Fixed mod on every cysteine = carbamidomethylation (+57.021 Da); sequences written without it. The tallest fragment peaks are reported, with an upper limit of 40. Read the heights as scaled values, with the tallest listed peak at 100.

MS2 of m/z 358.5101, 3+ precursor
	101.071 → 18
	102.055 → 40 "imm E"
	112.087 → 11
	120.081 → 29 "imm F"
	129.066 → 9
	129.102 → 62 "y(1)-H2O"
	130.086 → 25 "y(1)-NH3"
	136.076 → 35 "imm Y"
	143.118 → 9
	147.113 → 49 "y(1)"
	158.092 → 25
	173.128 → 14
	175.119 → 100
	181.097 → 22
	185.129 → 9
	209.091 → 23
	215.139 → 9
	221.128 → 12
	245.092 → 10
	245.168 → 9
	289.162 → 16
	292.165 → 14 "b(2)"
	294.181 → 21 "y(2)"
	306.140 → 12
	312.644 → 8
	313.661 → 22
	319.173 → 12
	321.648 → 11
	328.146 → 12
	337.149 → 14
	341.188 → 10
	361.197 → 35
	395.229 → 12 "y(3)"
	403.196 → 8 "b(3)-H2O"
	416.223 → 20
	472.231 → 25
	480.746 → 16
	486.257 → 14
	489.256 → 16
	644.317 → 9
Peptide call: KYEEETFK
Conf.: near certain, 99%
Also possible: none
Formula: C49H72N10O17 | Error: +0.7 ppm | Bonds covered: 4 of 7 | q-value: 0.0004 | Neutral mass: 1072.508 Da | Residues the ladder does not order: K1-Y2

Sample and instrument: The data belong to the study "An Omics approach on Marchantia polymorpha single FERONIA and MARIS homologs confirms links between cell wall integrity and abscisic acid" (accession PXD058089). Organism of origin: Marchantia polymorpha. Experimental condition: run type: fraction series; material: thallus with rhizoids; pooled conditions: Tak-1, Tak-2, Mpfer-1, Mpmri-1; extract: strong cation exchange fractionation; fraction: SCX fraction 8. Protein digestion was performed with trypsin. The peptide ions were fragmented by HCD; the mass spectrometer was Q Exactive Plus.